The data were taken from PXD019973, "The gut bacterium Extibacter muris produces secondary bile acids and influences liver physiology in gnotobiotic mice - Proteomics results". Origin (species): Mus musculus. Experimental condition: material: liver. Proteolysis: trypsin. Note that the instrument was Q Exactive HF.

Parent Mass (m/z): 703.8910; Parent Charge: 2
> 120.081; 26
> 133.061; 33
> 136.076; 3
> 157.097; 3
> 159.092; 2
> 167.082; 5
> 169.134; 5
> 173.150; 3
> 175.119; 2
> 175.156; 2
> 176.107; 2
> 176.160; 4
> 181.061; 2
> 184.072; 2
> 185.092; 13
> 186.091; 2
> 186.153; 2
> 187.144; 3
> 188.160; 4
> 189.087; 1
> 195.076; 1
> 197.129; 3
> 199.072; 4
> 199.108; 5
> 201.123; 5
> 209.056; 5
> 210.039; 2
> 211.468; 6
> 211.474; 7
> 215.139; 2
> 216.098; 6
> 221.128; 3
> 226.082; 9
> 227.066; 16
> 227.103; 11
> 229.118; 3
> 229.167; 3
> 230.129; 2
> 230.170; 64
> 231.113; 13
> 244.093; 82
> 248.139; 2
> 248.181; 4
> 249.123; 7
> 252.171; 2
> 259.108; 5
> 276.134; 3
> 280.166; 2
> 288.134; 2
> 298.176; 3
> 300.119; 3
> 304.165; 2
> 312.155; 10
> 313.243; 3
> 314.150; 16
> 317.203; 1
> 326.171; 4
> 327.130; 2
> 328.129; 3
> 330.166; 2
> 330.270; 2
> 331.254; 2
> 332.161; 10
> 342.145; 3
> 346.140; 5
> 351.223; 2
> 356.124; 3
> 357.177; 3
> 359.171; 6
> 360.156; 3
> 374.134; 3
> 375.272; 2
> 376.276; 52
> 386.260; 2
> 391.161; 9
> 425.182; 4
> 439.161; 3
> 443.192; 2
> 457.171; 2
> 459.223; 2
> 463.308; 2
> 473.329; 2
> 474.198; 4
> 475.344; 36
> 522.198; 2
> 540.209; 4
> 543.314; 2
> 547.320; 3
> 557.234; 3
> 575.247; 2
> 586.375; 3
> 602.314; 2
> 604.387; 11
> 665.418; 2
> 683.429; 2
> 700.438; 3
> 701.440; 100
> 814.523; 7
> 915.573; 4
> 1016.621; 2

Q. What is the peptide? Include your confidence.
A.
1) DQFTTLPEVK(+229.16)	99%

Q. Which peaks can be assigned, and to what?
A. 376.276 = y1; 475.344 = y2; 604.387 = y3; 701.440 = y4; 814.523 = y5; 915.573 = y6; 1016.621 = y7; 244.093 = b2; 391.161 = b3; 586.375 = y3-H2O; 683.429 = y4-H2O; 226.082 = b2-H2O; 227.066 = b2-NH3; 374.134 = b3-NH3; 474.198 = b4-H2O; 575.247 = b5-H2O; 216.098 = a2; 187.144 = int(TL-CO); 197.129 = int(TL-H2O); 199.108 = int(PE-CO); 201.123 = int(EV-CO); 215.139 = int(TL); 221.128 = int(FT-CO); 227.103 = int(PE); 229.118 = int(EV); 231.113 = int(FT-H2O); 248.139 = int(QF-CO); 249.123 = int(FT); 276.134 = int(QF); 326.171 = int(PEV); 120.081 = F immonium; 230.170 = tag ion

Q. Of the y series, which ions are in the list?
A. y1, y2, y3, y4, y5, y6 and y7.

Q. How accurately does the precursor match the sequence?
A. Computed m/z 703.8901, giving +1.3 ppm error.